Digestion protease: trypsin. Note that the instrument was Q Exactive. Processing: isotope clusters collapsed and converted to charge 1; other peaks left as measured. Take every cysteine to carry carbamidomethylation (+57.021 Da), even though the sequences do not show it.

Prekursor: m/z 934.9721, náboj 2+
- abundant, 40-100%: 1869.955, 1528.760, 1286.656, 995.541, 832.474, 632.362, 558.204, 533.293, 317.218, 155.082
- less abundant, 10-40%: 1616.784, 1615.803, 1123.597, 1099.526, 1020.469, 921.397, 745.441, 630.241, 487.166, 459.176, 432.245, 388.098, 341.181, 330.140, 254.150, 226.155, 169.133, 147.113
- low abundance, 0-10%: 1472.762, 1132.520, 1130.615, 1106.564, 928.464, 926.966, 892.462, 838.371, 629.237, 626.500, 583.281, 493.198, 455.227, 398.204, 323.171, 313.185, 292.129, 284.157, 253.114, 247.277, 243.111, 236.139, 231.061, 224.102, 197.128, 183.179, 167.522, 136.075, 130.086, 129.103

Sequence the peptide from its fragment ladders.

For the precursor at m/z 934.9721 in charge state 2+, the neutral mass is 1867.930 Da.

In the y series, reading runs from the C-terminus and begins at water plus a proton (19.018):
y1 147.113: +128.095 = K
y3 317.218: +170.105 = perhaps A + V, or G + L/I (order unknown)
y4 432.245: +115.027 = D
y5 533.293: +101.048 = T
y6 632.362: +99.069 = V
y7 745.441: +113.079 = L/I
y8 832.474: +87.033 = S
y9 995.541: +163.067 = Y
y10 1123.597: +128.056 = Q
y11 1286.656: +163.059 = Y
y? 1528.760: +242.104 = perhaps N + Q (order unknown)
y? 1615.803: +87.043 = S
From the last y ion to the intact peptide (MH+): 253.13 = perhaps P + R (order unknown)

Start at 1.007 (a proton) and follow the b series from the N-terminus:
b2 155.082: +154.075 = perhaps G + P (order unknown)
b3 254.150: +99.068 = V
b4 341.181: +87.031 = S
b5 398.204: +57.023 = G
b6 455.227: +57.023 = G
b7 583.281: +128.054 = Q

Putting the steps together: [gap 154.075]VSGGQYQYSLVTD[gap 170.105]K. This is not a full sequence. L is written for L/I.

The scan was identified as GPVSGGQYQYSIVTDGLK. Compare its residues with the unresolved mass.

The gap of 154.075 is GP, calculated 154.074.
The gap of 170.105 is GL, calculated 170.106.
Its calculated mass is 1867.932 Da, and the precursor gives 1867.930.

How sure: confident
Interpreted peaks:
y1-H2O 129.103
y1-NH3 130.086
imm(Y) 136.075
y1 147.113
b2 155.082
internal PV-CO 169.133
internal PV 197.128
a3 226.155
b3-H2O 236.139
internal GGQ 243.111
b3 254.150
internal QY 292.129
a4 313.185
y3 317.218
b4-H2O 323.171
internal SGGQ 330.140
b4 341.181
b5 398.204
y4 432.245
b6 455.227
y5 533.293
b7 583.281
y6 632.362
y7 745.441
y8 832.474
y9 995.541
y10-NH3 1106.564
y10 1123.597
y11 1286.656
y14 1528.760
y15 1615.803